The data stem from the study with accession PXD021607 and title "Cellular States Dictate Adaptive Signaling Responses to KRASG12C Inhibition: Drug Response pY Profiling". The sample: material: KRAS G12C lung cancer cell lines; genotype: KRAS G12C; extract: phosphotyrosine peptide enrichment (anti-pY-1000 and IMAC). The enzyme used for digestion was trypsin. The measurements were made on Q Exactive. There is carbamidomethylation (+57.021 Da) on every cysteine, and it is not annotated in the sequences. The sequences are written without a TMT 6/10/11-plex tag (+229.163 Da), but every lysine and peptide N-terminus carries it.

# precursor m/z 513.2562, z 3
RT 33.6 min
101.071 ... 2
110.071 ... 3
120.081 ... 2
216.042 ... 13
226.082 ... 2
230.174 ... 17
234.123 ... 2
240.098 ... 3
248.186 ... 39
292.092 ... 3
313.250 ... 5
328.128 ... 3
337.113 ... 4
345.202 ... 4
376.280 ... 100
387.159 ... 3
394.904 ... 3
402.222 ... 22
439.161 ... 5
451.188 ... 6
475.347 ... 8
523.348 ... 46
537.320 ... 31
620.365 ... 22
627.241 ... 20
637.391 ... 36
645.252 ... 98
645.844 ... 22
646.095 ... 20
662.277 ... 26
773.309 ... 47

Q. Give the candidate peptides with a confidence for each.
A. DGY(ph)QQNFK - 99%

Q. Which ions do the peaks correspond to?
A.
  376.280 y1
  523.348 y2
  637.391 y3
  345.202 b1
  402.222 b2
  645.252 b3
  773.309 b4
  620.365 y3-NH3
  627.241 b3-H2O
  101.071 Imm-Q
  120.081 Imm-F
  216.042 Imm-Y(ph)

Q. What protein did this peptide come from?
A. Caprin-1 (CAPRIN1, Q14444), residues 668 to 675.

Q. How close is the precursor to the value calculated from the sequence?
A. Compared with the calculated m/z (513.2533), the error amounts to +5.7 ppm.

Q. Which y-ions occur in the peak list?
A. y1, y2 and y3.

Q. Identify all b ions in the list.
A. b1, b2, b3 and b4.